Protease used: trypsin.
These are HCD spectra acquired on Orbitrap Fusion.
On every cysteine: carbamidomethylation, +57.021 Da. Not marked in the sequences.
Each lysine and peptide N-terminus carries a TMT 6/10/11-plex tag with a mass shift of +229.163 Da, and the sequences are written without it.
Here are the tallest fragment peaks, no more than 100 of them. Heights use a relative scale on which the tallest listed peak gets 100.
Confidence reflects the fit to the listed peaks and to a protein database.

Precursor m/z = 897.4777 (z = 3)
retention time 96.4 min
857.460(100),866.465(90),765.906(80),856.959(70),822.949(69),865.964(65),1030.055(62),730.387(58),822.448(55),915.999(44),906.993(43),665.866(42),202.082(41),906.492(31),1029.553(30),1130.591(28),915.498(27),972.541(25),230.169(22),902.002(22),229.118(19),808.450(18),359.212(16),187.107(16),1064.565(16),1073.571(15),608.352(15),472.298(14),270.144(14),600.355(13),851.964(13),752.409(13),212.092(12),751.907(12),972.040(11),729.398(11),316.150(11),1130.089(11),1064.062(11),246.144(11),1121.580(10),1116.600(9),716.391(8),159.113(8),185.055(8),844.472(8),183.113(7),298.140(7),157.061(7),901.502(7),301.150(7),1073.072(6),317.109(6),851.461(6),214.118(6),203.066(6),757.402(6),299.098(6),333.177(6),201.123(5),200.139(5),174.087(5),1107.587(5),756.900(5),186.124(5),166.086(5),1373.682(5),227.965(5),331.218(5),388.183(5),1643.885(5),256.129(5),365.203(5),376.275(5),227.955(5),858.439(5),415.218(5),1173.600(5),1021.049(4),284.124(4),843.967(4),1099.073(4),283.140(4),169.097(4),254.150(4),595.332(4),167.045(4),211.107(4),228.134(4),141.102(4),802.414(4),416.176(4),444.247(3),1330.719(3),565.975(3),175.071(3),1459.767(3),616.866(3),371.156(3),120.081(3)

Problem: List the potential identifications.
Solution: ELQEEKDEALSVLDSNVSNL
Confidence: 0.99

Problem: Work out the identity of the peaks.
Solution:
  857.460 b11-H2O 2+ iso1
  866.465 b11 2+ iso1
  765.906 b9 2+
  856.959 b11-H2O 2+
  822.949 b10 2+ iso1
  865.964 b11 2+
  1030.055 b14 2+ iso1
  730.387 b8 2+
  822.448 b10 2+
  915.999 b12 2+ iso1
  906.993 b12-NH3 2+
  665.866 b7 2+
  202.082 int. SN
  906.492 b12-H2O 2+
  1029.553 b14 2+
  1130.591 b16 2+ iso1
  915.498 b12 2+
  972.541 b13 2+ iso1
  230.169 whole tag
  229.118 y2-NH3
  359.212 b1
  187.107 int. SV
  1064.565 b15-NH3 2+
  1073.571 b15 2+ iso1
  608.352 b6 2+
  472.298 b2
  600.355 b3
  972.040 b13 2+
  729.398 b4
  316.150 y3-NH3
  1130.089 b16 2+
  1064.062 b15-H2O 2+
  246.144 y2
  1121.580 b16-NH3 2+
  159.113 int. SV-CO
  185.055 int. DS-H2O
  183.113 int. LS-H2O
  301.150 int. SNV
  1073.072 b15 2+
  317.109 int. DSN
  214.118 int. NV
  203.066 int. DS
  757.402 b9-H2O 2+ iso1
  299.098 int. DSN-H2O
  333.177 y3
  201.123 int. LS
  174.087 int. SN-CO
  756.900 b9-H2O 2+
  186.124 int. NV-CO
  331.218 a1
  388.183 int. SNVS
  1643.885 b10
  858.439 b5
  415.218 y4-NH3
  1021.049 b14-NH3 2+
  283.140 int. SNV-H2O
  169.097 int. SV-H2O
  228.134 y2-H2O
  416.176 int. DSNV
  1330.719 b7
  175.071 int. DS-CO
  1459.767 b8

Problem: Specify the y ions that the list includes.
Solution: y2 and y3.

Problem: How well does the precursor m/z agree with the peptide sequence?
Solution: The error is +1.8 ppm relative to the theoretical m/z of 897.4761.

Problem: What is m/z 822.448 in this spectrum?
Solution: At m/z 822.448 the ion is b10 2+, which denotes the first 10 residues (ELQEEKDEAL), charge 2+.